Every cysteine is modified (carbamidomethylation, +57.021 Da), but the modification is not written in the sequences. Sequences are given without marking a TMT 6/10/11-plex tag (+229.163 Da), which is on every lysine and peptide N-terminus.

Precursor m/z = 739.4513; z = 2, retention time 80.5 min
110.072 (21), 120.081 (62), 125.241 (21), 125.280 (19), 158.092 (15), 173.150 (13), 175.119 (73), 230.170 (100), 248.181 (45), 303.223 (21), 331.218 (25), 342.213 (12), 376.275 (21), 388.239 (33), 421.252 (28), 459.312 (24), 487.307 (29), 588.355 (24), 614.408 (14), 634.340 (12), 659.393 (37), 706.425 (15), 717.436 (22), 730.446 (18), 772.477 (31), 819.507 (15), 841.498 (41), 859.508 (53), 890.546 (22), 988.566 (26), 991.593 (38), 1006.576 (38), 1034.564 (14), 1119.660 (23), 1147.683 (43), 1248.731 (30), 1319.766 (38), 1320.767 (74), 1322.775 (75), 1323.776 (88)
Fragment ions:
y1: 175.119
y6: 706.425
y7: 819.507
y8: 890.546
y9: 991.593
y11: 1147.683
b1: 331.218
b2: 388.239
b3: 487.307
b4: 588.355
b5: 659.393
b6: 772.477
b7: 859.508
b8: 1006.576
b9: 1119.660
y1-NH3: 158.092
y3-NH3: 342.213
b7-H2O: 841.498
b8-H2O: 988.566
a1: 303.223
a3: 459.312
p-H2O 2+: 730.446
F immonium: 120.081
whole tag: 230.170
Proposed sequence: TGVTALSFILAR (confident)
Calculated mass: 1476.8867 Da
Cleavages seen: 10 of 11
Organism: Gadus morhua
Measured neutral mass: 1476.888 Da
Order not fixed by the main ion series: L10-A11

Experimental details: The sample was obtained from Gadus morhua. Experimental condition: material: liver. Proteins were cut into peptides with trypsin. Precursors were fragmented using HCD; instrument: Q Exactive.